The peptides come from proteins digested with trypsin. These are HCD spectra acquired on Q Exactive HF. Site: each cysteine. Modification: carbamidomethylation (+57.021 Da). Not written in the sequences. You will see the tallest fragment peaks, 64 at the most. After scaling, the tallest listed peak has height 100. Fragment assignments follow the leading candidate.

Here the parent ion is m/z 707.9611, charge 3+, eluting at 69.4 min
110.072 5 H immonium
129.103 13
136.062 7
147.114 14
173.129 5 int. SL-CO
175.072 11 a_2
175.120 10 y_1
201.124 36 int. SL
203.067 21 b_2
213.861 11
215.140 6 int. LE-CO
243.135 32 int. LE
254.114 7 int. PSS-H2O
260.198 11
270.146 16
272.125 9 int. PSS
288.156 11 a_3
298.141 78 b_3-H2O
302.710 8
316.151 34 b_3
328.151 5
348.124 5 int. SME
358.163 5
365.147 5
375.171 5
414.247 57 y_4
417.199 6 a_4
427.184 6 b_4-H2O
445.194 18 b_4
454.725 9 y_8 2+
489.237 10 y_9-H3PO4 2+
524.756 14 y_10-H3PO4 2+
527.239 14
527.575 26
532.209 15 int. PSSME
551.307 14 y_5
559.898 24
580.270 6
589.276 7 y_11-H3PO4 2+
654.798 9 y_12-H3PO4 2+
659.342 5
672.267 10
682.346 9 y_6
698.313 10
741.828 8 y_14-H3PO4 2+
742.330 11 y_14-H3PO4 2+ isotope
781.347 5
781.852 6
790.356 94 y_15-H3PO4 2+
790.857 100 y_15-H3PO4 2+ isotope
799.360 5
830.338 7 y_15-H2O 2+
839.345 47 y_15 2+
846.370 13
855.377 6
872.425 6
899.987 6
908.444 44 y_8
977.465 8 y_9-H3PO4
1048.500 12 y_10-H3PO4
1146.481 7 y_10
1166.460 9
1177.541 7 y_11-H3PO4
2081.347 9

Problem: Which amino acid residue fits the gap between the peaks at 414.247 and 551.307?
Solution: The gap is 137.060, which matches histidine (H), residue mass 137.059.

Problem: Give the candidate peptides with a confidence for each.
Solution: {"DSLEPSSMEAS[Phospho]PEMHPAAR": 0.99}

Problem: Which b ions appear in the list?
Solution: b2, b3 and b4.